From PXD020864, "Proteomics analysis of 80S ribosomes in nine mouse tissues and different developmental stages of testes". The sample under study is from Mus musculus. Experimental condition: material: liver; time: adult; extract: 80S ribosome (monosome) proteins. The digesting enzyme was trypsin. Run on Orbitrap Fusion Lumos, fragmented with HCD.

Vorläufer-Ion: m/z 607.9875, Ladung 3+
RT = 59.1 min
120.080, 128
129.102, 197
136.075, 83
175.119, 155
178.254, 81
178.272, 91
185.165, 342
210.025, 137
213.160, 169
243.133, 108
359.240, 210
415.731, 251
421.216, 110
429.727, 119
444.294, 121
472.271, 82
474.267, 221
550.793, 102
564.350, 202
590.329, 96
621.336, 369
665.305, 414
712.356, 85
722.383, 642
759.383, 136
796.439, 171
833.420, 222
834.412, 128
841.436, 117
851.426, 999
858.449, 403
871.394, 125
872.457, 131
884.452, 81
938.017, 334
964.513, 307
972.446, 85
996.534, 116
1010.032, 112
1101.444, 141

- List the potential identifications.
  1. KKWDSNVIETFDIAR (confidence 99%)

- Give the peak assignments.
  120.08 -> imm(F), 129.10 -> b_2++, 175.12 -> y_1, 185.17 -> internal VI-CO, 213.16 -> internal VI, 243.13 -> internal IE, 359.24 -> y_3, 421.22 -> b_7-NH3++, 429.73 -> b_7++, 474.27 -> y_4, 550.79 -> b_9++, 621.34 -> y_5, 722.38 -> y_6, 759.38 -> b_6, 833.42 -> y_7-H2O, 851.43 -> y_7, 858.45 -> b_7, 964.51 -> y_8

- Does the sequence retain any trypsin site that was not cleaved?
  Missed cleavage count: 2; located after K1 and K2.

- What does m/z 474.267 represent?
  Ion: y_4. m/z: 474.267. Corresponds to the last 4 residues (DIAR), charge 1+.